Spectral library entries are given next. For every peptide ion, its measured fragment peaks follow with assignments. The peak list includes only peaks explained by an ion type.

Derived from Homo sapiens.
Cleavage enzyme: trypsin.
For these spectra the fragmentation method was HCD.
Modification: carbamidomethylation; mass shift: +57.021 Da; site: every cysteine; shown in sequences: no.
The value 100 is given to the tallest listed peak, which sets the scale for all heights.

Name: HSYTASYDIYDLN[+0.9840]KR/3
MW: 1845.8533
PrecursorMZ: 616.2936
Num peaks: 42
110.072 21 imm(H)
136.076 93 imm(Y)
175.119 18 y(1)
201.123 15 internal-DI-CO
223.108 7 internal-SY-CO
225.098 15 b(2)
229.118 8 internal-DI
251.103 8 internal-SY
266.166 6 y(4)^2
279.098 23 internal-YD
303.214 100 y(2)
323.679 4 y(5)^2
366.130 12 internal-SYD
388.161 6 b(3)
392.182 5 internal-YDI
405.214 16 y(6)^2
418.241 24 y(3)
454.183 4 b(8)-H2O^2
461.754 7 y(7)^2
463.189 4 b(8)^2
471.195 3 b(4)-H2O
489.206 7 b(4)
531.325 30 y(4)
542.235 8 b(5)-H2O
560.245 18 b(5)
610.291 6 p-H2O^3
629.266 25 b(6)-H2O
646.352 40 y(5)
647.276 25 b(6)
730.360 3 y(12)^2
791.410 3 y(6)-H2O
809.416 64 y(6)
855.400 4 y(14)^2
907.356 12 b(8)-H2O
922.500 12 y(7)
925.369 80 b(8)
1010.460 3 a(9)
1020.449 5 b(9)-H2O
1037.524 12 y(8)
1038.454 20 b(9)
1200.592 4 y(9)
1316.541 5 b(11)
Assignment confidence: almost certain, 99%

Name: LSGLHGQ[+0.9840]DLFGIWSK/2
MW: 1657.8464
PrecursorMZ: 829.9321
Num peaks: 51
110.071 39 imm(H)
120.081 14 imm(F)
129.102 28 y(1)-H2O
130.086 16 y(1)-NH3
147.113 32 y(1)
159.091 74 imm(W)
195.088 6 internal-HG
201.123 7 b(2)
216.134 16 y(2)-H2O
234.145 87 y(2)
240.134 29 b(3)-H2O
251.150 6 internal-LH
258.145 23 b(3)
274.118 8 internal-WS
308.172 6 internal-GLH
395.204 10 internal-SGLH
402.213 6 y(3)-H2O
403.198 7 y(3)-NH3
420.224 100 y(3)
439.157 7 internal-HGQ[+0.9840]D
480.292 33 a(5)
490.277 5 b(5)-H2O
508.288 40 b(5)
533.309 9 y(4)
565.308 10 b(6)
590.329 25 y(5)
644.819 66 y(11)^2
694.352 11 b(7)
713.363 5 b(13)^2
729.872 14 y(13)^2
737.397 15 y(6)
773.387 19 y(14)^2
791.367 5 b(8)-H2O
809.378 27 b(8)
820.925 21 p-H2O^2
850.482 15 y(7)
894.467 6 a(9)
922.462 18 b(9)
965.507 10 y(8)
1041.532 5 a(10)
1069.529 18 b(10)
1094.552 11 y(9)
1108.542 7 b(11)-H2O
1126.552 55 b(11)
1133.561 7 y(10)-H2O
1151.573 62 y(10)
1211.640 14 a(12)
1221.623 8 b(12)-H2O
1239.637 51 b(12)
1288.631 25 y(11)
1425.714 9 b(13)
Assignment confidence: almost certain, 99%

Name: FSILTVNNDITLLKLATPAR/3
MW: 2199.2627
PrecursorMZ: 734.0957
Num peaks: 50
120.080 22 imm(F)
173.128 14 internal-SI-CO
175.118 6 y(1)
199.180 12 internal-IL-CO
201.122 11 internal-SI
207.112 16 a(2)
215.138 7 internal-LT
217.096 10 b(2)-H2O
227.174 8 internal-IL
229.092 5 internal-NN
235.107 28 b(2)
296.195 5 internal-SIL-H2O
310.211 4 internal-ILT-H2O
314.206 6 internal-SIL
328.221 4 internal-ILT
330.180 69 b(3)-H2O
343.207 21 y(3)
344.118 10 internal-NND
348.190 23 b(3)
433.279 8 a(4)
443.186 5 internal-VNND
444.255 22 y(4)
457.201 3 internal-NNDI
461.273 6 b(4)
515.292 28 y(5)
542.350 4 y(10)^2
544.310 5 b(5)-H2O
598.887 7 y(11)^2
628.375 42 y(6)
656.400 6 y(12)^2
713.421 14 y(13)^2
756.469 30 y(7)
761.931 7 y(14)-NH3^2
770.443 63 y(14)^2
811.464 3 y(15)-NH3^2
819.976 50 y(15)^2
861.497 6 y(16)-H2O^2
861.992 10 y(16)-NH3^2
869.553 22 y(8)
870.500 100 y(16)^2
918.038 7 y(17)-H2O^2
918.533 10 y(17)-NH3^2
927.042 55 y(17)^2
982.636 12 y(9)
1027.103 4 y(19)^2
1083.685 32 y(10)
1196.766 11 y(11)
1311.797 7 y(12)
1425.838 5 y(13)
1539.879 6 y(14)
Assignment confidence: almost certain, 99%